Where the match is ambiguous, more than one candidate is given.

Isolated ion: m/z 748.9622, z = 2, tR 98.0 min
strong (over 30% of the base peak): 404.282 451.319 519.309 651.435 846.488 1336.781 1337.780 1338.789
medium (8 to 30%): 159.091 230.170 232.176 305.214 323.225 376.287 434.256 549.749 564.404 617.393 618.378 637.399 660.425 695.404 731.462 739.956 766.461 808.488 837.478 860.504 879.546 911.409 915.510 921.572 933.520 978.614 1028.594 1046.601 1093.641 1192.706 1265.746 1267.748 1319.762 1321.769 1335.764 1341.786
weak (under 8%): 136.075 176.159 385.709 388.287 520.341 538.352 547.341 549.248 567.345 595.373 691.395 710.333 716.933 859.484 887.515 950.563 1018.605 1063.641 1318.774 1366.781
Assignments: {"451.32": "y1", "564.40": "y2", "651.44": "y3", "766.46": "y4", "879.55": "y5", "978.61": "y6", "1093.64": "y7", "404.28": "b1", "519.31": "b2", "618.38": "b3", "731.46": "b4", "846.49": "b5", "933.52": "b6", "1046.60": "b7", "915.51": "b6-H2O", "1028.59": "b7-H2O", "376.29": "a1", "1018.61": "a7", "739.96": "precursor-H2O^2", "305.21": "tag ion"}
Best hit: [+304.2071]-VDVLDSIK[+304.2071] - confident
Elemental formula: C55[13C]14H119N11[15N]4O20
Cleavages seen: 7 of 7
Protein match: Carbonic anhydrase 2 (CA2, P00918)
Species: Homo sapiens
Observed mass: 1495.910 Da
Order not fixed by the main ion series: none

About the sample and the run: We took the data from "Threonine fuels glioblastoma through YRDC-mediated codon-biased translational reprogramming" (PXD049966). Organism: Homo sapiens. Sample conditions: strain: GSC456; material: glioblastoma stem cells; health: glioblastoma; fraction: 04. Proteolysis was carried out with trypsin. Instrument: Orbitrap Fusion Lumos; fragmentation: HCD.